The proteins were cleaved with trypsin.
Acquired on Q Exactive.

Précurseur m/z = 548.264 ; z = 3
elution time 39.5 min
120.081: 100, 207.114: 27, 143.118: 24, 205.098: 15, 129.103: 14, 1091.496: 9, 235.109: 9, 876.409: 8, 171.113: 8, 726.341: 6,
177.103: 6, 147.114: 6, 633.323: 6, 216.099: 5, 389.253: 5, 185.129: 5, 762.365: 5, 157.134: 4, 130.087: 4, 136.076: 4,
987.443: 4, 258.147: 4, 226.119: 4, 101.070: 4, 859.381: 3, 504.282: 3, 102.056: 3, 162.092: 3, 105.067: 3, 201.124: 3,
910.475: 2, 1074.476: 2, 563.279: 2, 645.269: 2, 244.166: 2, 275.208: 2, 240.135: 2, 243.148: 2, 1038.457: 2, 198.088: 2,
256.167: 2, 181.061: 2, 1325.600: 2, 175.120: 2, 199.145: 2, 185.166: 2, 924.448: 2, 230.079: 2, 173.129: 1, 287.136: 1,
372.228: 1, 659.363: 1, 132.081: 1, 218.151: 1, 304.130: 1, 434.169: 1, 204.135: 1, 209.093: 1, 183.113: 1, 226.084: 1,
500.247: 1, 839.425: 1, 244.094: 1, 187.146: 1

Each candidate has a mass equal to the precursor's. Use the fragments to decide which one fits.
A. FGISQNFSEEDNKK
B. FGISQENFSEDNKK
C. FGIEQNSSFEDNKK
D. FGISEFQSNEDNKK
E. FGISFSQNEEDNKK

E, that is, FGISFSQNEEDNKK.

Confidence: secure, 99%
Interpreted peaks:
101.070 imm. Q
102.056 imm. E
120.081 imm. F
129.103 y1-H2O
130.087 y1-NH3
143.118 int(GI-CO)
147.114 y1
171.113 int(GI)
173.129 int(IS-CO)
177.103 a2
183.113 int(IS-H2O)
198.088 int(SQ-H2O)
201.124 int(IS)
205.098 b2
207.114 int(SF-CO)
216.099 int(SQ)
226.084 int(NE-H2O)
230.079 int(DN)
235.109 int(SF)
240.135 int(GIS-H2O)
243.148 int(NK)
244.094 int(NE)
258.147 int(GIS)
275.208 y2
372.228 y3-NH3
389.253 y3
504.282 y4
633.323 y5
762.365 y6
859.381 y7-NH3
876.409 y7
987.443 y8-NH3
1074.476 y9-NH3
1091.496 y9
1325.600 y11